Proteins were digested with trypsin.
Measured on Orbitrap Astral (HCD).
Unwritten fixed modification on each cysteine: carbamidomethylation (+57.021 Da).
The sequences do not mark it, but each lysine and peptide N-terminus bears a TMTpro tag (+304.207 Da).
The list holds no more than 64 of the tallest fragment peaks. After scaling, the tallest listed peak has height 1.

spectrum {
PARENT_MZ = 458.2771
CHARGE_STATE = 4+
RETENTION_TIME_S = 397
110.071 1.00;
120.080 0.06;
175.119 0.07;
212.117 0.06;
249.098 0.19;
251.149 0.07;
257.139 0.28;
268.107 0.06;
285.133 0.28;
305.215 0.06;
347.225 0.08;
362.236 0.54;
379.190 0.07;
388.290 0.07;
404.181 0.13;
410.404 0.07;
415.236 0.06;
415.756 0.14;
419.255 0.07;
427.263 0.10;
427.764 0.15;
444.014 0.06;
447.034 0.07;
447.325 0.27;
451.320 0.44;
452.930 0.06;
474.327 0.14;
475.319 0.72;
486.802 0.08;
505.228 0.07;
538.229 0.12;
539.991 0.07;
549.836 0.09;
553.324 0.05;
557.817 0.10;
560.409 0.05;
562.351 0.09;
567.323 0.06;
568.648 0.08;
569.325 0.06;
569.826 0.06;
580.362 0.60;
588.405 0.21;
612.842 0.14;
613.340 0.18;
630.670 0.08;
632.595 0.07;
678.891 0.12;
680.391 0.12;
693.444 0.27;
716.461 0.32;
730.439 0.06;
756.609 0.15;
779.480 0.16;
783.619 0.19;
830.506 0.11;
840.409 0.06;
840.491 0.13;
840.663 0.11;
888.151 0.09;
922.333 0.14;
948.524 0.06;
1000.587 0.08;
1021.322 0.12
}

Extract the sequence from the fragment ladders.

Precursor m/z = 458.2771, charge = 4+, neutral mass = 1829.079 Da.

y ions read from the C-terminal end; the starting point is water plus a proton (19.018):
y1 451.320: +432.302 = K(+304.21)
y2 580.362: +129.042 = E
y3 693.444: +113.082 = L/I
y4 830.506: +137.062 = H
What remains between the final y ion and the whole peptide (MH+)? 999.58 = a stretch that the mass alone does not identify

Here is the b series, read from the N-terminus and starting from a proton (1.007):
b1 362.236: +361.229 = G with the terminal +304.21
b2 475.319: +113.083 = L/I
b3 588.405: +113.086 = L/I
b4 716.461: +128.056 = Q
b6 1000.587: +284.126 = a gap that could be F + H

From these steps alone: GLLQ[gap 284.126]HLEK. Any L could be I.

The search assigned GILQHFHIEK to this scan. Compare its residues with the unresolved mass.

The gap of 284.126 is HF, calculated 284.127.
Total: 1829.081 Da calculated, 1829.079 Da from the precursor.

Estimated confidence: high, 99%
Fragment ions: 110.071 imm(H), 120.080 imm(F), 251.149 internal HI, 257.139 internal HF-28, 285.133 internal HF, 305.215 cleaved tag, 347.225 y3^2, 362.236 b1, 415.756 y4^2, 427.263 b5^2, 447.325 a2, 451.320 y1, 475.319 b2, 557.817 y6^2, 560.409 a3, 562.351 y2-18, 569.325 b7^2, 569.826 b7^2 M+1, 580.362 y2, 588.405 b3, 612.842 y7-18^2, 613.340 y7-17^2, 693.444 y3, 716.461 b4, 830.506 y4, 1000.587 b6